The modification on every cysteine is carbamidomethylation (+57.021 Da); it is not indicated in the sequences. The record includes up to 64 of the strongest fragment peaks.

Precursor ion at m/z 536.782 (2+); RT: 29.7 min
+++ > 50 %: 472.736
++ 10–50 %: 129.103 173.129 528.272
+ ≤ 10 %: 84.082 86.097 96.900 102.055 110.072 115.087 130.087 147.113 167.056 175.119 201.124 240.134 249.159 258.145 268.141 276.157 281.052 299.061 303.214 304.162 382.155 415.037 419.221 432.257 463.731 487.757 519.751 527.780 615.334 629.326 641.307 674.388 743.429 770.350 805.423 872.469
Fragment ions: 84.082 is immonium K-NH3, 86.097 is immonium L/I, 102.055 is immonium E, 129.103 is y1-H2O, 130.087 is y1-NH3, 147.113 is y1, 268.141 is b2, 303.214 is y2, 382.155 is b3-NH3, 432.257 is y3, 463.731 is b7 2+, 527.780 is parent-H2O 2+, 528.272 is parent-NH3 2+, 641.307 is b5, 674.388 is y5, 770.350 is b6, 805.423 is y6
Putative IDs:
1) [-17.0265]-QRMLEERK, 99%
Mods: cyclisation to pyroglutamate on the N-terminus
Molecular formula: C44H77N15O14S
Calculated mass: 1071.5495 Da
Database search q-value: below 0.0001
Protein: NADH dehydrogenase [ubiquinone] 1 beta subcomplex subunit 10 (Ndufb10, Q9DCS9)

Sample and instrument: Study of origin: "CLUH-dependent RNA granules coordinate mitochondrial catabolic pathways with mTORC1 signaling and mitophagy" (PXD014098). The origin of the sample is Mus musculus. Sample conditions: material: primary hepatocytes; genotype: liver-specific Cluh knockout. The peptides result from digestion with trypsin. Data were collected with HCD fragmentation on Q Exactive.